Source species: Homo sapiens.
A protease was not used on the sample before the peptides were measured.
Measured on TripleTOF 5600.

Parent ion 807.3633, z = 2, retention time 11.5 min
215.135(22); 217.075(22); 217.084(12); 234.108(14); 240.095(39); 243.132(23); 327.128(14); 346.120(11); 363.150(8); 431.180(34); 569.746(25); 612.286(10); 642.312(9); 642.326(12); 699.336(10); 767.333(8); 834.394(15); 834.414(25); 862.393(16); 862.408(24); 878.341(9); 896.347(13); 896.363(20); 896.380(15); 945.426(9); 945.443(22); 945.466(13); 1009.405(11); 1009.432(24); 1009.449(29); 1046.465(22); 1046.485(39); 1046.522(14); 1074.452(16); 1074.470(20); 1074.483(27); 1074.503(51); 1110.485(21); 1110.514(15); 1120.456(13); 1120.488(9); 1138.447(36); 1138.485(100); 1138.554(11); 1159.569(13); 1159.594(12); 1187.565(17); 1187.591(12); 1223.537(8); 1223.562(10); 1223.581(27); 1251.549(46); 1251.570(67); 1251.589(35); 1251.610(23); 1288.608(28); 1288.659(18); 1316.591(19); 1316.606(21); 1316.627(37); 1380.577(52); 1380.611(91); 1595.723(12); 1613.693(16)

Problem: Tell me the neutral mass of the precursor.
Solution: The neutral mass is 1612.712 Da, from (m/z − 1.00728) × 2.

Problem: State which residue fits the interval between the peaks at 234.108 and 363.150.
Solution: Peak-to-peak difference 129.042; matches glutamate (E), residue mass 129.043.

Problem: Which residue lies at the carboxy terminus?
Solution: Serine [S].

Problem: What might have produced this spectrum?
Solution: LEENRGYM[Oxidation]EIEQS
Confidence: confident, 99%

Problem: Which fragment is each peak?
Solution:
1138.485: b9
1380.611: b11
1251.570: b10
1009.449: b8
1223.581: a10
1074.483: b9-CH4SO
569.746: b9^2
834.414: a7
862.408: b7
243.132: b2
215.135: a2
945.443: b8-CH4SO
1316.606: b11-CH4SO
1110.485: y9-H2O
1187.565: b10-CH4SO
234.108: y2
642.326: b5
217.084: y2-NH3
346.120: y3-NH3
699.336: b6
1120.488: b9-H2O
363.150: y3

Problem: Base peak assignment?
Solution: The ion at m/z 1138.485 is b9, corresponding to the first 9 residues (LEENRGYME), charge 1+.